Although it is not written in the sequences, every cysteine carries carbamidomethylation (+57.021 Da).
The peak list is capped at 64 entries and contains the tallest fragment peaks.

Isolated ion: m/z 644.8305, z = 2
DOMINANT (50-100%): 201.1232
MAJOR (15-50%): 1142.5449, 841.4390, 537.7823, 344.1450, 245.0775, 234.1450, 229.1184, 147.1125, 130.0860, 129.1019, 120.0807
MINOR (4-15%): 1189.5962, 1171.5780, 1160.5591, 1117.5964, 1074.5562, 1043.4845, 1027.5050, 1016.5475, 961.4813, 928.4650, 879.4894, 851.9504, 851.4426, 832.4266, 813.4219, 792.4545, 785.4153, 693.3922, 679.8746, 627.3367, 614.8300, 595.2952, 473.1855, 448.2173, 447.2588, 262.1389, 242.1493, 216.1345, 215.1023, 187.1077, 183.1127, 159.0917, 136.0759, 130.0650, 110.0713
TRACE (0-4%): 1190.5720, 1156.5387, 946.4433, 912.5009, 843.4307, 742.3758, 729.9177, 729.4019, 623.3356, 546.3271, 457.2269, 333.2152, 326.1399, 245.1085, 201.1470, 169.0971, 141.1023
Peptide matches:
1. VDLERLDWDK (very strong)
Monoisotopic mass: 1287.6459 Da | Share of listed intensity explained: 40% | Precursor neutral mass: 1287.646 Da | Specificity: one end was not made by the enzyme
Ion assignments: 129.1019 (y1-H2O), 130.0860 (y1-NH3), 147.1125 (y1), 159.0917 (imm W), 187.1077 (a2), 215.1023 (b2), 262.1389 (y2), 448.2173 (y3), 457.2269 (b4), 537.7823 (y8²⁺), 595.2952 (y9²⁺), 832.4266 (y6), 841.4390 (b7), 1074.5562 (y8), 1142.5449 (b9), 1171.5780 (y9-H2O)

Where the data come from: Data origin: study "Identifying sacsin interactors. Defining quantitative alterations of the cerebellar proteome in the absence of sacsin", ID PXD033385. Organisms in this study: Homo sapiens and Mus musculus. Sample conditions: strain: C57BL/6; material: cerebellum; genotype: wild type; extract: whole tissue lysate (8 M urea); method: Orbitrap Exploris 480. The digesting enzyme was trypsin. Fragmentation: HCD.